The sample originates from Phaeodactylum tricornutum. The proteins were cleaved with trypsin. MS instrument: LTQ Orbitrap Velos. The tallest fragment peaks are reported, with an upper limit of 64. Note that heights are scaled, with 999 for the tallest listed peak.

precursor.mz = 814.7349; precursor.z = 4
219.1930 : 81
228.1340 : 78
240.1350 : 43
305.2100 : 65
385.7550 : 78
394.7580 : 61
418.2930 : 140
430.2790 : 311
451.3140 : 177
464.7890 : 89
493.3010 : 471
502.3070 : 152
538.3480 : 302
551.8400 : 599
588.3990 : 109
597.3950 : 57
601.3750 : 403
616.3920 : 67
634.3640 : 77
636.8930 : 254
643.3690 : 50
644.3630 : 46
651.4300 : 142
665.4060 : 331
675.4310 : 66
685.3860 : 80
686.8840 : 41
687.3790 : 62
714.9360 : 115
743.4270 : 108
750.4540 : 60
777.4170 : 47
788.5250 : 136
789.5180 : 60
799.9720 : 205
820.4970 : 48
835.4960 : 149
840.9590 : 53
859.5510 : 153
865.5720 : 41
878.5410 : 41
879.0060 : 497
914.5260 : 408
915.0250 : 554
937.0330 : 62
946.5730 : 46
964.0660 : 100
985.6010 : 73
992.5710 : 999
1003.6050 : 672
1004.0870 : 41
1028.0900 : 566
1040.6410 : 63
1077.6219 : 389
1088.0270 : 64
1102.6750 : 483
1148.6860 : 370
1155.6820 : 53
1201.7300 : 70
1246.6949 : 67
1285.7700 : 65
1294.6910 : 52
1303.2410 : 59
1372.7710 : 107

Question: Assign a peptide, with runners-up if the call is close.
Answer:
* [+304.2054]-IGISLASGVVAGVASAIISHPADTLLSK[+304.2054]: 0.99

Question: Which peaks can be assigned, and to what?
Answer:
y1: 451.3140
y2: 538.3480
y3: 651.4300
y5: 865.5720
y8: 1148.6860
y9++: 643.3690
y10: 1372.7710
y10++: 686.8840
y11++: 743.4270
y12++: 799.9720
y13++: 835.4960
y14++: 879.0060
y15++: 914.5260
y16++: 964.0660
y17++: 992.5710
y18++: 1028.0900
y19++: 1077.6219
y21++: 1155.6820
b1: 418.2930
b3: 588.3990
b4: 675.4310
b5: 788.5250
b6: 859.5510
b7: 946.5730
b8: 1003.6050
b9: 1102.6750
b10: 1201.7300
b24++: 1246.6949
b25++: 1303.2410
y9-H2O++: 634.3640
b8-H2O: 985.6010
int(VAG): 228.1340
whole tag: 305.2100
y15++ isotope: 915.0250

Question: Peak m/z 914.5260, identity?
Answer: At m/z 914.5260 the ion is y15++, which denotes the last 15 residues (ASAIISHPADTLLSK), charge 2+.

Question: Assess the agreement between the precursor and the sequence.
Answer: Calc. m/z 814.7339, error +1.3 ppm.

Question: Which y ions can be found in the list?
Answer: y1, y2, y3, y5, y8, y9, y10, y11, y12, y13, y14, y15, y16, y17, y18, y19 and y21.

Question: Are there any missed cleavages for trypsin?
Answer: None were missed.